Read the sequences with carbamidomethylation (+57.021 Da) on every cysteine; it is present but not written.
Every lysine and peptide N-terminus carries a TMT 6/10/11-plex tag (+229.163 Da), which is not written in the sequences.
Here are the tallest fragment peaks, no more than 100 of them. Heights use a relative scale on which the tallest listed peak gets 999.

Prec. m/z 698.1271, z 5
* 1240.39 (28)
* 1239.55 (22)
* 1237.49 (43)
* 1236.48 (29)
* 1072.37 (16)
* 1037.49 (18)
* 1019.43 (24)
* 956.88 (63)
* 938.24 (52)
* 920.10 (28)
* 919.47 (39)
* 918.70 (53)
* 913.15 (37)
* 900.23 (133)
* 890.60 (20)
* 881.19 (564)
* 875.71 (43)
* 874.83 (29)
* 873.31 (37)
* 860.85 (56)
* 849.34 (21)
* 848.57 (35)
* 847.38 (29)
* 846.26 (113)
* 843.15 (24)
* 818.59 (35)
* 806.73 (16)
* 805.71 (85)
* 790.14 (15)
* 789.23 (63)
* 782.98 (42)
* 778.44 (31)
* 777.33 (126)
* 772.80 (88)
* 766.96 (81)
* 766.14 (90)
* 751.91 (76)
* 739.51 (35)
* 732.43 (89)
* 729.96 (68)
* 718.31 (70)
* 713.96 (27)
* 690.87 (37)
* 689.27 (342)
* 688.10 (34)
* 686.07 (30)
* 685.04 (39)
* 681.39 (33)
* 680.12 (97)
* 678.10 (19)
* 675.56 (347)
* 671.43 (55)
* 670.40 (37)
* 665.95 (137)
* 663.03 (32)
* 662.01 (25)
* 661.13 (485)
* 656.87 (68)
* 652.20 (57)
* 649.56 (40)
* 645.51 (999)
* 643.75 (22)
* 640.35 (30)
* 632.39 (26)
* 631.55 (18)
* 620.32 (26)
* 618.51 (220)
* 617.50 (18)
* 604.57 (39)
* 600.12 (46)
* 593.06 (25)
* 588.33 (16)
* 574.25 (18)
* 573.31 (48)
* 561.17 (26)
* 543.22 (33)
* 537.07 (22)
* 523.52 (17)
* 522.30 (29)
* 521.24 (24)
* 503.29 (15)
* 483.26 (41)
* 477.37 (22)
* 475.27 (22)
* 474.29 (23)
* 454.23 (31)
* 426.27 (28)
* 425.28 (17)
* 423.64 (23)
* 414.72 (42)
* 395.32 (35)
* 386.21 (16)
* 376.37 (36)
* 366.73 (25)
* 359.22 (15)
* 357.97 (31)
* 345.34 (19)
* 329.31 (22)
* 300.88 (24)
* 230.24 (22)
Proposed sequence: DESGGGGGPEVQSHQEAASGELRDGTEHGPGPR [0.99]
Modifications: only the fixed ones; Error: -0.1 ppm; Explained intensity: 27%; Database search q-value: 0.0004; Organism: Mus musculus; Residues the ladder does not order: D1-E2, S3-G4, P9-E10, Q12-E27, G31-R33
Peaks accounted for: 329.31 (y3); 426.27 (y4); 474.29 (b2); 483.26 (y5); 618.51 (b4); 620.32 (y6); 675.56 (b5); 732.43 (b6); 772.80 (y22(3+)); 805.71 (y23(3+)); 846.26 (b8); 847.38 (b8 iso1); 881.19 (y25(3+)); 900.23 (y26(3+))

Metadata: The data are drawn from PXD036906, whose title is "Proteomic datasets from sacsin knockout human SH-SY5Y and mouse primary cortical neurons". The biological source of the sample is Mus musculus. Proteins were proteolysed with trypsin. Note that fragmentation was by CID. Fragment masses are of low resolution, good to about 0.5 m/z.